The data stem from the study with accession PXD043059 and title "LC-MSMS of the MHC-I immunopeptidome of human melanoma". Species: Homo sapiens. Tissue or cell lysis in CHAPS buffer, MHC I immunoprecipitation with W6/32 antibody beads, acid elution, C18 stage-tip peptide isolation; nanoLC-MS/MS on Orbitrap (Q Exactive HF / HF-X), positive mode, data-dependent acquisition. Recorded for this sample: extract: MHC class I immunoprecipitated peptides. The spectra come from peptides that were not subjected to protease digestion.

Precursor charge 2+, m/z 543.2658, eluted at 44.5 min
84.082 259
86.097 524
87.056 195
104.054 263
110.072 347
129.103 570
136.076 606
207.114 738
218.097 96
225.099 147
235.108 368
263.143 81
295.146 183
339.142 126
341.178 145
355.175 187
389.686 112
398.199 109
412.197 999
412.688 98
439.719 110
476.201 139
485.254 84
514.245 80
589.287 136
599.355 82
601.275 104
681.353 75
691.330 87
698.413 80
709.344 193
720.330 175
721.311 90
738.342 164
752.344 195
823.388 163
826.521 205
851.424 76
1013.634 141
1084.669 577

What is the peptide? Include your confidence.
1) AYLHSHNMI	99%

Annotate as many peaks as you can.
263.143,y2
514.245,y4
601.275,y5
738.342,y6
851.424,y7
235.108,b2
485.254,b4
709.344,b6
355.175,b6^2
823.388,b7
412.197,b7^2
720.330,y6-H2O
721.311,y6-NH3
691.330,b6-H2O
207.114,a2
681.353,a6
225.099,HS internal
339.142,SHN internal
476.201,HSHN internal
86.097,Imm-L/I
87.056,Imm-N
104.054,Imm-M
110.072,Imm-H
136.076,Imm-Y

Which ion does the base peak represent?
m/z 412.197 is assigned as b7^2, that is, the first 7 residues (AYLHSHN), charge 2+.

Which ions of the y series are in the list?
y2, y4, y5, y6 and y7.